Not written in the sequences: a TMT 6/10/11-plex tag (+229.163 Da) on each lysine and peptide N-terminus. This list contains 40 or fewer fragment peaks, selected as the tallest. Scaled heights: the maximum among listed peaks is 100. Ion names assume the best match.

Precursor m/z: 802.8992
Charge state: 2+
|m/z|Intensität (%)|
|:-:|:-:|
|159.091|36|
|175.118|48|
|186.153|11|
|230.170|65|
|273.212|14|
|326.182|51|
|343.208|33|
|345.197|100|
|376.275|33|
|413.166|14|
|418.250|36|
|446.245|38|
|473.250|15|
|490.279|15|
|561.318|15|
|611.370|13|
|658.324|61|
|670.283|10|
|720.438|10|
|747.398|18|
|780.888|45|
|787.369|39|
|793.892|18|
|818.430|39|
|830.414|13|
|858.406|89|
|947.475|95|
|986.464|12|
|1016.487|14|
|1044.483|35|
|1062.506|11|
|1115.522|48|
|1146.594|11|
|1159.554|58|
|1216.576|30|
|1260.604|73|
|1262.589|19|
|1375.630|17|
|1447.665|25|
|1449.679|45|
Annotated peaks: 159.091 immonium W | 175.118 y1 | 230.170 cleaved tag | 326.182 y3-NH3 | 343.208 y3 | 345.197 b1 | 413.166 int(PDEA) | 418.250 a2 | 446.245 b2 | 473.250 y4-NH3 | 490.279 y4 | 561.318 y5 | 658.324 b4 | 670.283 int(PDEAWA) | 747.398 y6 | 787.369 b5 | 793.892 precursor-H2O++ | 818.430 y7 | 830.414 a6 | 858.406 b6 | 947.475 y8 | 1016.487 a7 | 1044.483 b7 | 1062.506 y9 | 1115.522 b8 | 1159.554 y10 | 1260.604 y11 | 1262.589 b9
Peptide: DTPDEAWAFPAR
P(correct): 99%
Mods: only the fixed ones | Monoisotopic mass: 1603.7834 Da | Error: +0.3 ppm | Explained intensity: 80% | Cleavages seen: 10 of 11 | Residues the ladder does not order: P10-A11

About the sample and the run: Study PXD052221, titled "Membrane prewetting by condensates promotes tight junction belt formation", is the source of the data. The sample was taken from Canis lupus familiaris. Experimental condition: strain: MDCK-II. Cleaved with trypsin. The mass spectrometer used for acquisition was Orbitrap Fusion Lumos.